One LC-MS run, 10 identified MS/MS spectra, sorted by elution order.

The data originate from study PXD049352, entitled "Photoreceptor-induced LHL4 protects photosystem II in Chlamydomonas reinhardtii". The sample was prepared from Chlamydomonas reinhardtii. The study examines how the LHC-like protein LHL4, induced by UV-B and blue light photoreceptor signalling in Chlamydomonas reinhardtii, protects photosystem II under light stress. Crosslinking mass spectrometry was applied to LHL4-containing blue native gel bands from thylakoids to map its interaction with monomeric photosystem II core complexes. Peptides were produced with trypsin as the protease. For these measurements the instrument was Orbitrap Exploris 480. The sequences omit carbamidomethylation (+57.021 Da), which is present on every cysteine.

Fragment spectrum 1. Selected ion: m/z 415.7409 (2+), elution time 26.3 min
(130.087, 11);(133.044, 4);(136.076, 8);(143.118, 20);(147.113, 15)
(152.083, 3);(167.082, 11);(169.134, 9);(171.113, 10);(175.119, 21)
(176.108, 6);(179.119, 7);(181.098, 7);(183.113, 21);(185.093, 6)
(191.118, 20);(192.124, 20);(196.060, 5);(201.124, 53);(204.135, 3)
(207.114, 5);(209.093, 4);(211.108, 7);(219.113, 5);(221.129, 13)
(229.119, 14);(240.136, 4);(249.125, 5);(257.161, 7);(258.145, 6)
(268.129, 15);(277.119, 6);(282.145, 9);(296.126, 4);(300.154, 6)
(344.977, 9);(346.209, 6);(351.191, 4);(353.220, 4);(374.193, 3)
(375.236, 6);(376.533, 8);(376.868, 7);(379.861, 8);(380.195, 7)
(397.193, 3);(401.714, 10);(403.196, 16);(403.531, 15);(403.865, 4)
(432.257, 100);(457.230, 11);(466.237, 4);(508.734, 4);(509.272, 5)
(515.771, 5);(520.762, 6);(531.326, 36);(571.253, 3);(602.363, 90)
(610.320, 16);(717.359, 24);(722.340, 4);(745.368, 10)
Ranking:
* EVAVGTVR	near certain
Source protein: Uncharacterized protein (CHLRE_13g584950v5, A0A2K3D0M5)
Marked peaks: 175.119 [y(1)], 375.236 [y(3)], 432.257 [y(4)], 531.326 [y(5)], 602.363 [y(6)], 229.119 [b(2)], 300.154 [b(3)], 257.161 [y(2)-NH3], 211.108 [b(2)-H2O], 282.145 [b(3)-H2O], 201.124 [a(2)], 143.118 [internal VA-CO], 171.113 [internal VA], 240.136 [internal VGT-H2O], 258.145 [internal VGT]

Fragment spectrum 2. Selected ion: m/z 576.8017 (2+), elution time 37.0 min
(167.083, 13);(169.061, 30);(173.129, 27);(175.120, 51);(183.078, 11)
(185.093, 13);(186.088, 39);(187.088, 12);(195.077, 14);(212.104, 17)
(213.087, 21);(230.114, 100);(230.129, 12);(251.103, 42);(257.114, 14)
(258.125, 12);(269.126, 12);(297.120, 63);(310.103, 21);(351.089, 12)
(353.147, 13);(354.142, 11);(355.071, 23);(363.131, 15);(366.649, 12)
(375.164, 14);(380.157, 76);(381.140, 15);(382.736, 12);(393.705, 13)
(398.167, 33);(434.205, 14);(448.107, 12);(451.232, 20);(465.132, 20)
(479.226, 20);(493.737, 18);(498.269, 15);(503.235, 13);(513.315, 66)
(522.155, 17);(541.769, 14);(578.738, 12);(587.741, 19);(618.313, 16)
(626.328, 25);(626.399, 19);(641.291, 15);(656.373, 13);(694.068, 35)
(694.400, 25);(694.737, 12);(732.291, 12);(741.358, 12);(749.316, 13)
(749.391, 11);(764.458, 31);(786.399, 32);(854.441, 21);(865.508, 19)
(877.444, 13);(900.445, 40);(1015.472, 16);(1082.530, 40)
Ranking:
* GACTHIPQLR	very likely
Marked peaks: 175.120 [y(1)], 513.315 [y(4)], 626.399 [y(5)]

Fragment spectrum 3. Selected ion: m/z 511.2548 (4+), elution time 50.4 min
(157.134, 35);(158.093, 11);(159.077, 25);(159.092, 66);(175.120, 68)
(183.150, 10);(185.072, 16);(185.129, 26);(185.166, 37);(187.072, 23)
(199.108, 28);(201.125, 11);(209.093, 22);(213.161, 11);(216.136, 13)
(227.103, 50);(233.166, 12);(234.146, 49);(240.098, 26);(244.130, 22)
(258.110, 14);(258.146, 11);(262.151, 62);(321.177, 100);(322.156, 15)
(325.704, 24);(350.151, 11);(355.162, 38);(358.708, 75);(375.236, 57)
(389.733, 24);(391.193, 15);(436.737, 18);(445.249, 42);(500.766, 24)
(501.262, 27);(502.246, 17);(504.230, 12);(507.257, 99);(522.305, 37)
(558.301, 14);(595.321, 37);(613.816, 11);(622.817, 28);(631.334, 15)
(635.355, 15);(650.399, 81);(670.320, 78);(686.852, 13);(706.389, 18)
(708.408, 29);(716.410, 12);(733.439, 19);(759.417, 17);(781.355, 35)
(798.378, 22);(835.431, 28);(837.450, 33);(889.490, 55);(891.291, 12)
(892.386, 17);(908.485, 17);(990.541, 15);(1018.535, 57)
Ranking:
* KFISREQEPEQYWSSK	near certain
Source protein: Uncharacterized protein (CHLRE_03g151200v5, A8J2N2)
Marked peaks: 234.146 [y(2)], 321.177 [y(3)], 507.257 [y(4)], 670.320 [y(5)], 798.378 [y(6)], 889.490 [b(7)], 445.249 [b(7)++], 1018.535 [b(8)], 558.301 [b(9)++], 622.817 [b(10)++], 686.852 [b(11)++], 216.136 [y(2)-H2O], 781.355 [y(6)-NH3], 504.230 [y(8)-NH3++], 436.737 [b(7)-NH3++], 500.766 [b(8)-H2O++], 501.262 [b(8)-NH3++], 613.816 [b(10)-H2O++], 990.541 [a(8)], 355.162 [internal QEP], 159.092 [imm W]

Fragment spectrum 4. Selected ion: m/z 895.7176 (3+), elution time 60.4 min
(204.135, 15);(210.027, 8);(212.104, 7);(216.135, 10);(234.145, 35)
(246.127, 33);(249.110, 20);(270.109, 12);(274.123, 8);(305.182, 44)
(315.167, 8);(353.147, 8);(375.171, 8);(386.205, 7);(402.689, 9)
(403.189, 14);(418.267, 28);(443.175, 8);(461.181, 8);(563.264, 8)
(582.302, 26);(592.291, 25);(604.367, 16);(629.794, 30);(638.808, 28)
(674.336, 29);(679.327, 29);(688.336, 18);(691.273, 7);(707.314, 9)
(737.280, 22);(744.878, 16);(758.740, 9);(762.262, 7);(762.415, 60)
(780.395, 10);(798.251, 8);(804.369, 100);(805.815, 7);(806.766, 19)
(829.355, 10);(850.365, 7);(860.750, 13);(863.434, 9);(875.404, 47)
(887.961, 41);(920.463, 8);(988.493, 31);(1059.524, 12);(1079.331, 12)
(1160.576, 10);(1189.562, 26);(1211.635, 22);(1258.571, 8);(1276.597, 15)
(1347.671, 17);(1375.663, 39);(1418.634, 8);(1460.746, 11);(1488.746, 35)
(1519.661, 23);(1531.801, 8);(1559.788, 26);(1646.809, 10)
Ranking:
* GTCAAETGVCTCADATALAPDCVASR	very likely
Source protein: Uncharacterized protein mtA4 (mtA4, Q6PLP7)
Marked peaks: 592.291 [y(5)], 707.314 [y(6)], 804.369 [y(7)], 402.689 [y(7)++], 875.404 [y(8)], 988.493 [y(9)], 1059.524 [y(10)], 1160.576 [y(11)], 461.181 [b(5)], 691.273 [b(7)], 443.175 [b(5)-H2O], 829.355 [b(9)-H2O]

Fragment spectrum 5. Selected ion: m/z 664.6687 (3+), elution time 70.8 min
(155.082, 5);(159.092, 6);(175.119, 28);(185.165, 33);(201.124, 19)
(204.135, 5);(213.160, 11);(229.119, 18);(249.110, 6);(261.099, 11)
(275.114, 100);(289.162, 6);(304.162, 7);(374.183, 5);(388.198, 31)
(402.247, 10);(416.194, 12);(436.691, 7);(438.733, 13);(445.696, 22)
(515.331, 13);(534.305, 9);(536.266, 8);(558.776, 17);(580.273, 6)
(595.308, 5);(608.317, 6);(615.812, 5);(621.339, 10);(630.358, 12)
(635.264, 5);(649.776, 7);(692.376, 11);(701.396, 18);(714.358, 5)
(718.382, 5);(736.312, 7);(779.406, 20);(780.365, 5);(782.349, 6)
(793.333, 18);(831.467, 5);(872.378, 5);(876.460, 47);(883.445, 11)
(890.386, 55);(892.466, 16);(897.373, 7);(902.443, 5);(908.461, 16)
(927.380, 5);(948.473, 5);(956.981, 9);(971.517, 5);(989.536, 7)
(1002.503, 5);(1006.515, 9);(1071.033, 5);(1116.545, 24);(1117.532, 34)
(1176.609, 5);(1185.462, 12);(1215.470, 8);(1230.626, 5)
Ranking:
* IAEKFELASLPGTSEEDR	very likely
Source protein: NADH:ubiquinone reductase (non-electrogenic) (CHLRE_05g232200v5, A0A2K3DS00)
Marked peaks: 175.119 [y(1)], 635.264 [y(5)], 736.312 [y(6)], 793.333 [y(7)], 890.386 [y(8)], 445.696 [y(8)++], 718.382 [b(6)], 831.467 [b(7)], 989.536 [b(9)], 872.378 [y(8)-H2O], 436.691 [y(8)-H2O++], 971.517 [b(9)-H2O]

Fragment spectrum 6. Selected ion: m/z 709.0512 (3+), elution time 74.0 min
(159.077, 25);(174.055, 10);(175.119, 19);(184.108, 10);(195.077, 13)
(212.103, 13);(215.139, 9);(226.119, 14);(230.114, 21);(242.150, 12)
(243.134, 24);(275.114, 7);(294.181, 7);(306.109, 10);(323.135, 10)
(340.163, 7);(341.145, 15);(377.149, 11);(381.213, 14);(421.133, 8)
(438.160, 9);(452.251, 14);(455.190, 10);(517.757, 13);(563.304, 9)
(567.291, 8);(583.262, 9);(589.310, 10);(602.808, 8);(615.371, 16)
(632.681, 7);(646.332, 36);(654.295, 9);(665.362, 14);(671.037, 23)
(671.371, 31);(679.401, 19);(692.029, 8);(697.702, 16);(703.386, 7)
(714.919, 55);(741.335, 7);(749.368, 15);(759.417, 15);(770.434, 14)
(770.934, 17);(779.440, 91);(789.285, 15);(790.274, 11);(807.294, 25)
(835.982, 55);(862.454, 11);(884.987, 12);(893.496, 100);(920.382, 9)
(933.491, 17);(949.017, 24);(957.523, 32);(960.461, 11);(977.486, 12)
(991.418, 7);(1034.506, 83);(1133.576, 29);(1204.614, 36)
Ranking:
* NPQDIEAQTTALQIASLRR	very likely
Marked peaks: 175.119 [y(1)], 615.371 [y(11)++], 679.401 [y(12)++], 714.919 [y(13)++], 779.440 [y(14)++], 835.982 [y(15)++], 893.496 [y(16)++], 957.523 [y(17)++], 671.037 [y(18)+++], 212.103 [b(2)], 340.163 [b(3)], 455.190 [b(4)], 770.434 [y(14)-H2O++], 770.934 [y(14)-NH3++], 884.987 [y(16)-NH3++], 949.017 [y(17)-NH3++], 195.077 [b(2)-NH3], 323.135 [b(3)-NH3], 438.160 [b(4)-NH3], 184.108 [a(2)], 159.077 [internal AS], 226.119 [internal PQ], 230.114 [internal QT], 242.150 [internal LQ], 341.145 [internal PQD], 671.371 [y(18)+++ isotope]
Probable co-eluting peptide: LEIQAIADDITSK (2+), giving 243.134 [b(2)], 563.304 [y(5)], 749.368 [y(7)], 862.454 [y(8)], 933.491 [y(9)]

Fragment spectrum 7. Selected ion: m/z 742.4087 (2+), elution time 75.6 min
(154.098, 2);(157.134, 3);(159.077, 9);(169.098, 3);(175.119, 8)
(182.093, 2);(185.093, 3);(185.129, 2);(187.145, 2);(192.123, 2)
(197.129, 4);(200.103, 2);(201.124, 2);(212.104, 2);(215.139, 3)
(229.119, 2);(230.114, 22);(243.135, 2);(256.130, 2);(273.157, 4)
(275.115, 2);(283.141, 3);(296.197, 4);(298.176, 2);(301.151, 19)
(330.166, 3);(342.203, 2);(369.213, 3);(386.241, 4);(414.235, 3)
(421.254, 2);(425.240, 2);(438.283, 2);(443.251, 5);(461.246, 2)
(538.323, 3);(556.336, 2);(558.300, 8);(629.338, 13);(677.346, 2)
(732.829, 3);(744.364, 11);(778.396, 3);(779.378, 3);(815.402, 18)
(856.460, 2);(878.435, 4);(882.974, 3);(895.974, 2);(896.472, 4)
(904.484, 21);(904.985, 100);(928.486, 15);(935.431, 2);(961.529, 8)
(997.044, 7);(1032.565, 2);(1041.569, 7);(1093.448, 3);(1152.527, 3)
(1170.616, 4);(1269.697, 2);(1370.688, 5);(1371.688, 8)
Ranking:
* ITVELLADAPAGASR	near certain
Source protein: Uncharacterized protein (CHLRE_03g174750v5, A8IE53)
Marked peaks: 175.119 [y(1)], 461.246 [y(5)], 558.300 [y(6)], 629.338 [y(7)], 744.364 [y(8)], 815.402 [y(9)], 928.486 [y(10)], 1041.569 [y(11)], 1170.616 [y(12)], 215.139 [b(2)], 443.251 [b(4)], 556.336 [b(5)], 197.129 [b(2)-H2O], 296.197 [b(3)-H2O], 425.240 [b(4)-H2O], 538.323 [b(5)-H2O], 187.145 [a(2)], 200.103 [internal AGA], 330.166 [internal TVE], 342.203 [internal VEL]

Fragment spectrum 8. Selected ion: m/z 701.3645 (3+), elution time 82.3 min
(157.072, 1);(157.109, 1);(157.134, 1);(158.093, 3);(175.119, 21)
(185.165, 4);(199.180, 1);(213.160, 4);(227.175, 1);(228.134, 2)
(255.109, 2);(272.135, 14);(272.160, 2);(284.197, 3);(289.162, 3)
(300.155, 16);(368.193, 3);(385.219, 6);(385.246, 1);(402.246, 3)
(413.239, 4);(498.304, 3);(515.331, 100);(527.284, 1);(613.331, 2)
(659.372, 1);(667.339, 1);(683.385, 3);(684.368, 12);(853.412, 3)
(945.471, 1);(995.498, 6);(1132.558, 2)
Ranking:
* VLAIGGTAGMVHPSTGFMISR	very likely
Source protein: lycopene beta-cyclase (LCYB, Q4VKB6)
Marked peaks: 175.119 [y(1)], 995.498 [y(9)], 1132.558 [y(10)], 853.412 [y(17)++], 945.471 [y(19)++], 213.160 [b(2)], 284.197 [b(3)], 157.109 [y(1)-H2O], 158.093 [y(1)-NH3], 185.165 [a(2)]

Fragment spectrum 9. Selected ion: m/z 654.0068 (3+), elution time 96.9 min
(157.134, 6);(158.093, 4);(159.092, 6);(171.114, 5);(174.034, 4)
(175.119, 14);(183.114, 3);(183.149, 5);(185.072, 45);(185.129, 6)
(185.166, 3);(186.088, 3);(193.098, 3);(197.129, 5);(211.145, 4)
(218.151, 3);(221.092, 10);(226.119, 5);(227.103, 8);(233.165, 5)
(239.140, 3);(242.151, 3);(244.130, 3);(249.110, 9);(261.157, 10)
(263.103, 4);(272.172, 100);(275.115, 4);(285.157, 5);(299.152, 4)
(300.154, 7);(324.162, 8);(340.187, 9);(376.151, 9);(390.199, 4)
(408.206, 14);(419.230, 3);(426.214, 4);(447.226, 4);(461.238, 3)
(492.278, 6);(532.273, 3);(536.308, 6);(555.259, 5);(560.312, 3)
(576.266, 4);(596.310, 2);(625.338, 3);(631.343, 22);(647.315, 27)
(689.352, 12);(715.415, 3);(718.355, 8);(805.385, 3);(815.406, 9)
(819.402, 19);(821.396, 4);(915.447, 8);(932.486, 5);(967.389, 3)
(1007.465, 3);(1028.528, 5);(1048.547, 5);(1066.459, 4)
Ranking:
* LADFLEPELITAPYDPR	near certain
Source protein: Uncharacterized protein (CHLRE_06g304350v5, A8IN92)
Marked peaks: 175.119 [y(1)], 272.172 [y(2)], 647.315 [y(5)], 324.162 [y(5)++], 718.355 [y(6)], 819.402 [y(7)], 932.486 [y(8)], 185.129 [b(2)], 300.154 [b(3)], 447.226 [b(4)], 560.312 [b(5)], 689.352 [b(6)], 915.447 [b(8)], 1028.528 [b(9)], 158.093 [y(1)-NH3], 157.134 [a(2)], 419.230 [a(4)], 227.103 [internal EP], 263.103 [internal DF], 340.187 [internal LEP], 376.151 [internal PYD]

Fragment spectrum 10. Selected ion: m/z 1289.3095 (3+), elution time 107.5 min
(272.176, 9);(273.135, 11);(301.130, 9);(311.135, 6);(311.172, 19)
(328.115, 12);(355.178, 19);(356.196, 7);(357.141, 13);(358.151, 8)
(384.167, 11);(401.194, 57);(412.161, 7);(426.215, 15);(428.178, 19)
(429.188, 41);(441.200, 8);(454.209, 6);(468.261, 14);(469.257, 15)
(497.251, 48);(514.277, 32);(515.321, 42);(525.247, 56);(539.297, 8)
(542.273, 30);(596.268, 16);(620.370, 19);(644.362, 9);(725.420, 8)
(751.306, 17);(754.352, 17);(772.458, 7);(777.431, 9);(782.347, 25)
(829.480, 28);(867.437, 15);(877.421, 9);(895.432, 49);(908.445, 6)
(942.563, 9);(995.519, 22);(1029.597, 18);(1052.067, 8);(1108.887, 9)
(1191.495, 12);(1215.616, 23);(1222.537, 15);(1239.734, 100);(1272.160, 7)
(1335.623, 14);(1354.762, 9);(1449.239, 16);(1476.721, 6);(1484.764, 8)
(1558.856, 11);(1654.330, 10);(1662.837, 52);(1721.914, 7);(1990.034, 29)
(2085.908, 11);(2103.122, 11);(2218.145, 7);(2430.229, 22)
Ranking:
* AGNWLPGSDAPAWLPDDLPGNYGFDPLSLGKEPASLK	near certain
Marked peaks: 515.321 [y(5)], 644.362 [y(6)], 772.458 [y(7)], 829.480 [y(8)], 942.563 [y(9)], 1029.597 [y(10)], 1239.734 [y(12)], 620.370 [y(12)++], 1354.762 [y(13)], 1558.856 [y(15)], 1721.914 [y(16)], 1990.034 [y(19)], 995.519 [y(19)++], 2103.122 [y(20)], 1052.067 [y(20)++], 2218.145 [y(21)], 2430.229 [y(23)], 1215.616 [y(23)++], 1272.160 [y(24)++], 1449.239 [y(27)++], 1484.764 [y(28)++], 1662.837 [y(32)++], 429.188 [b(4)], 542.273 [b(5)], 1654.330 [y(32)-NH3++], 412.161 [b(4)-NH3], 525.247 [b(5)-NH3], 401.194 [a(4)], 514.277 [a(5)], 273.135 [internal NW-CO], 301.130 [internal NW], 328.115 [internal PDD], 355.178 [internal PAW], 357.141 [internal PGSD], 358.151 [internal GNW], 426.215 [internal APAW], 428.178 [internal PGSDA], 441.200 [internal LPDD], 468.261 [internal PAWL]